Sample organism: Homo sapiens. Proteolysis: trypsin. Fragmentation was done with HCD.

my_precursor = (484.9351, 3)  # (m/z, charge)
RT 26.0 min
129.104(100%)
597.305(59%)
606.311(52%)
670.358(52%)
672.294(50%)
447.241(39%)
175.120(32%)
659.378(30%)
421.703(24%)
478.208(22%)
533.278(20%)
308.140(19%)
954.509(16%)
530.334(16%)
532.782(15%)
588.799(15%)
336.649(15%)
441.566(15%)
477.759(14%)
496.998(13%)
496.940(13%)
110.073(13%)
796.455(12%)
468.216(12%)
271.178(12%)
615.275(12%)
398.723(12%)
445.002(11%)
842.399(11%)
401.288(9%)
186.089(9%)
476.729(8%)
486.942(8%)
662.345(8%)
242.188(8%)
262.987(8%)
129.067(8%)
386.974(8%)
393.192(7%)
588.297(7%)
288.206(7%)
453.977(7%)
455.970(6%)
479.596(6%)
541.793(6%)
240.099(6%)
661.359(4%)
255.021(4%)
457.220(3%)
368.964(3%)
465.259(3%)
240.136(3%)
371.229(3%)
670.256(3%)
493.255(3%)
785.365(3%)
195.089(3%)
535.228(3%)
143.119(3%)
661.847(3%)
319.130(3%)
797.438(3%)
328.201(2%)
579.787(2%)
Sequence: IKEQGTHQ(deam)ELLR
Match probability: 0.99
Calculated mass: 1451.7732 Da; Matched intensity: 48%; Cleavages seen: 10 of 11; Measured neutral mass: 1451.783 Da; Residues whose order the peaks leave open: G5-T6
Annotation: 110.07 (Imm-H) | 175.12 (y1) | 186.09 (int. QG) | 242.19 (b2) | 271.18 (y2-NH3) | 288.21 (y2) | 371.23 (b3) | 398.72 (y6++) | 401.29 (y3) | 447.24 (y11+++) | 477.76 (y8++) | 530.33 (y4) | 532.78 (y9-H2O++) | 533.28 (y9-NH3++) | 541.79 (y9++) | 597.31 (y10-H2O++) | 606.31 (y10++) | 659.38 (y5) | 661.36 (y11-H2O++) | 661.85 (y11-NH3++) | 670.36 (y11++) | 954.51 (y8)